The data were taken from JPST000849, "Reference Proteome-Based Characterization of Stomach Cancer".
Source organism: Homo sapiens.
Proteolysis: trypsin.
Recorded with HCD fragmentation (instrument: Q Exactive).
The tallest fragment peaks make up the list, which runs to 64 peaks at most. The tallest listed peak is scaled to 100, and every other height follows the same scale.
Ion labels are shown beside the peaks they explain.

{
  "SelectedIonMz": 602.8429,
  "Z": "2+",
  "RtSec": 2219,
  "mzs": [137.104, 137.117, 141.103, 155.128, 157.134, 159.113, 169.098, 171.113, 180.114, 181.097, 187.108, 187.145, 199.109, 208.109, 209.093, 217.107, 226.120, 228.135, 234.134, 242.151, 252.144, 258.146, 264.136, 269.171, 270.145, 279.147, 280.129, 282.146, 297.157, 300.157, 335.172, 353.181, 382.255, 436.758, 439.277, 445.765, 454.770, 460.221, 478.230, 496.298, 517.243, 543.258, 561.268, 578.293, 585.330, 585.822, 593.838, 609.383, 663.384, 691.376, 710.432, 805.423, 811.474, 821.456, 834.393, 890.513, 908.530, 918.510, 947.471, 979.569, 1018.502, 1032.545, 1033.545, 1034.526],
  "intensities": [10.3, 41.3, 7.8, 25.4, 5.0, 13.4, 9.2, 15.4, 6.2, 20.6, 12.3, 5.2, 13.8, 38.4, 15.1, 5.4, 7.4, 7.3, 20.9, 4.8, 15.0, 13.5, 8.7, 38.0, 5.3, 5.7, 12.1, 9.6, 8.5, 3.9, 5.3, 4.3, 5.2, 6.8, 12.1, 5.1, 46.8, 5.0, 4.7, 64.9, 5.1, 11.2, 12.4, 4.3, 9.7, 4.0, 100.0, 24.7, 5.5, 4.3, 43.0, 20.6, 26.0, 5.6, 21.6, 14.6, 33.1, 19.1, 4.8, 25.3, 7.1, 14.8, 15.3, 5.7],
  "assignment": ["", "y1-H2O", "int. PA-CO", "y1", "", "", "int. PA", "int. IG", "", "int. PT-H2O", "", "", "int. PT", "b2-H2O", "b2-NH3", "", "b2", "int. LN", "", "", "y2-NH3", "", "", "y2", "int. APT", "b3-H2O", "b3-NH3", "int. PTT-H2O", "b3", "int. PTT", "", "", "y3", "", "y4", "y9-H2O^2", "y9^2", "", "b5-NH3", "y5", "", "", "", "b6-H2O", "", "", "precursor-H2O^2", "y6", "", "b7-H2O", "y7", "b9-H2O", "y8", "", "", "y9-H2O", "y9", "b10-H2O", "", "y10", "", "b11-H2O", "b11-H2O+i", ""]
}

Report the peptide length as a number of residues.
Residues: 12.

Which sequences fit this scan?
1. QPAPTTIGGLNK[Label:13C(6)15N(2)]	almost certain, 99%

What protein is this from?
Microtubule-associated protein 4 (MAP4, P27816), residues 727 to 738.

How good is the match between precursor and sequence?
Compared with the calculated m/z (602.8424), the error amounts to +0.8 ppm.

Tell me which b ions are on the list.
b2 and b3.